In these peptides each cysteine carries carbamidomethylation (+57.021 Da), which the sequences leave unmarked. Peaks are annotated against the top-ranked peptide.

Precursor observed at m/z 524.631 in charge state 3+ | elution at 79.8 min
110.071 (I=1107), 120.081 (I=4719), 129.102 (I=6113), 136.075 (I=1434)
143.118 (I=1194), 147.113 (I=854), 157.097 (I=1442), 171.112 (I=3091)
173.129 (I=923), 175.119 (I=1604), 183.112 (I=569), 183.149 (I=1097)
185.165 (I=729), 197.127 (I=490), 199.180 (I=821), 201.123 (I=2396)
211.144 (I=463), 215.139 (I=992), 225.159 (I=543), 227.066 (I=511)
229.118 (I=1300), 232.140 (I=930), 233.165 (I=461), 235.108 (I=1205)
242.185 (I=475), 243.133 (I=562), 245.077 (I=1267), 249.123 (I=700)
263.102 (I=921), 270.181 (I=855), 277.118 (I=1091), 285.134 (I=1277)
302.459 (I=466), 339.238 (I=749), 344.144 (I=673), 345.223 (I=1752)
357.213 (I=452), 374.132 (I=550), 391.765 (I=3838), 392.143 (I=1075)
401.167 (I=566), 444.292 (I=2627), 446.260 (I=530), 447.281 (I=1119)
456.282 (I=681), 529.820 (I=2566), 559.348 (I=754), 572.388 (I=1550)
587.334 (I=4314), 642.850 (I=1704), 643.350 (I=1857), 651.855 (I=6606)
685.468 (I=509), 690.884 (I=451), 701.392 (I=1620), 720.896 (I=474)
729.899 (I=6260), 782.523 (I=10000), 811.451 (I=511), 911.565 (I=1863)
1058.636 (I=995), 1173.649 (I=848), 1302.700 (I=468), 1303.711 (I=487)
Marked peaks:
y7	782.52
y11++	651.86
y13++	729.90
int GV-CO	129.10
immonium F	120.08
y10++	587.33
y7++	391.77
b2	171.11
y4	444.29
y9++	529.82
int VE-CO	201.12
y8	911.57
y11-H2O++ 13C	643.35
y3	345.22
y11-H2O++	642.85
y12++	701.39
y1	175.12
y5	572.39
int GV	157.10
int VE	229.12
int ED	245.08
int DF-CO	235.11
a2	143.12
y8-H2O++	447.28
int PL-CO	183.15
int FE	277.12
int EDF	392.14
y9	1058.64
y2	232.14
int DF	263.10
b3	270.18
y10	1173.65
int PLK	339.24
int FE-CO	249.12
y8++	456.28
int VED	344.14
int GVED	401.17
int EDF-H2O	374.13
int ED-H2O	227.07
y6	685.47
y11 13C	1303.71
a3	242.19
y13-H2O++	720.90
y11	1302.70
int PL	211.14
Peptide call: LGVEDFEPLKVIGR
Certainty: 99%
Elemental formula: C72H118N18O21 | Theoretical neutral mass: 1570.8719 Da | Intensity explained: 86% | Bond coverage: 13 of 13 | Protein's organism: Nasonia vitripennis | Measured neutral mass: 1570.871 Da | Stretches of unproven order: none

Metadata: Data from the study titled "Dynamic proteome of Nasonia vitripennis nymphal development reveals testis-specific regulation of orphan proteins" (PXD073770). The sample comes from Nasonia vitripennis. Digested with trypsin. The peptides were measured on Q Exactive HF.